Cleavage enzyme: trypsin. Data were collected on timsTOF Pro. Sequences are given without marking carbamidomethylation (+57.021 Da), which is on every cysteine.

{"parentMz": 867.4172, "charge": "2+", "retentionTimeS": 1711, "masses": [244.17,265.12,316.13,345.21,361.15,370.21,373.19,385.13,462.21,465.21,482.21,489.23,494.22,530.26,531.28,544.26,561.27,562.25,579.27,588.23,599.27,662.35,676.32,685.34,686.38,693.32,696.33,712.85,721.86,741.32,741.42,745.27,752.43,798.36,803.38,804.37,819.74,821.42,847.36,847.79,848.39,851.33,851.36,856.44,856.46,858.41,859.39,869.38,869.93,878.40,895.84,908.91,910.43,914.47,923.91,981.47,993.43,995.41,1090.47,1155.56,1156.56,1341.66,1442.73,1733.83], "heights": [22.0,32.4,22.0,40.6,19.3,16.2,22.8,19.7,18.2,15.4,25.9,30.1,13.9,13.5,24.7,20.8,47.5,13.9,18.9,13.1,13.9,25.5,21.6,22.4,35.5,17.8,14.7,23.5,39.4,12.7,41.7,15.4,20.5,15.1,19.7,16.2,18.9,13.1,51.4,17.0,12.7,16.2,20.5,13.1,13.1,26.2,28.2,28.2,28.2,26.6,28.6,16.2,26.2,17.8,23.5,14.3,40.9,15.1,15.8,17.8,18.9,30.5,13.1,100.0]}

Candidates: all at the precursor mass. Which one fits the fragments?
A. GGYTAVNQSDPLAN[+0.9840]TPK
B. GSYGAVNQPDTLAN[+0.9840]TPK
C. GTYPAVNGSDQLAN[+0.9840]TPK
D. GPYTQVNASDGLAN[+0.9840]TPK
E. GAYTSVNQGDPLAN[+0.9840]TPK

Select E (GAYTSVNQGDPLAN[+0.9840]TPK). Matching the b and y ions to the spectrum gives 8 for A, 5 for B, 4 for C, 4 for D and 15 for E.

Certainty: almost certain
Ion assignments: 244.17 y2+; 345.21 y3+; 531.28 y5+; 561.27 b6-H2O+; 579.27 b6+; 693.32 b7+; 712.85 y14-H2O++; 721.86 y14++; 741.42 y7+; 803.38 y15++; 856.44 y8+; 858.41 parent-H2O++; 878.40 b9+; 993.43 b10+; 1090.47 b11+; 1155.56 y11+; 1156.56 y11+ isotope; 1341.66 y13+; 1442.73 y14+; 1733.83 parent+